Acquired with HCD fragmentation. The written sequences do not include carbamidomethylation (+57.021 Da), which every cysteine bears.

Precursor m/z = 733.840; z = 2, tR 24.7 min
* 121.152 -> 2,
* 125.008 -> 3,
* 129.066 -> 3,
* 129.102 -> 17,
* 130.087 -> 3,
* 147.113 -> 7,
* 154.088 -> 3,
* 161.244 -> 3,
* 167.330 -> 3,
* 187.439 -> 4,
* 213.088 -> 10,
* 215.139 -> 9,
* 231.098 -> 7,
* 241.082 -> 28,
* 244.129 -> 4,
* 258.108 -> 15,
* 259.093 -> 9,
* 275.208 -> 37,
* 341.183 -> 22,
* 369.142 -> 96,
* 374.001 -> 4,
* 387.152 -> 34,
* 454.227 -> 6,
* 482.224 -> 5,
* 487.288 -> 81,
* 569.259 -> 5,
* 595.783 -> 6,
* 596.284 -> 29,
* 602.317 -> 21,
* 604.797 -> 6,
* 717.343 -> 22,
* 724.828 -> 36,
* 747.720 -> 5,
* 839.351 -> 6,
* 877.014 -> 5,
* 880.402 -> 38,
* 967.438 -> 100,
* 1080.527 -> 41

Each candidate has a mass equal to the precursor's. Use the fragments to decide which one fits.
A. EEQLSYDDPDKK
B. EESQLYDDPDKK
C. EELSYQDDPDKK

The answer is A. Totals of matched b and y ions: 11 for A, 8 for B and 7 for C.

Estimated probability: 99%
Peak assignments: 129.102 -> y1-H2O | 130.087 -> y1-NH3 | 147.113 -> y1 | 213.088 -> int. DP | 231.098 -> a2 | 241.082 -> b2-H2O | 244.129 -> int. DK | 258.108 -> int. EQ | 259.093 -> b2 | 275.208 -> y2 | 341.183 -> int. PDK | 369.142 -> b3-H2O | 387.152 -> b3 | 482.224 -> b4-H2O | 487.288 -> y4 | 569.259 -> b5-H2O | 596.284 -> y10-NH3(2+) | 602.317 -> y5 | 604.797 -> y10(2+) | 717.343 -> y6 | 724.828 -> prec-H2O(2+) | 880.402 -> y7 | 967.438 -> y8 | 1080.527 -> y9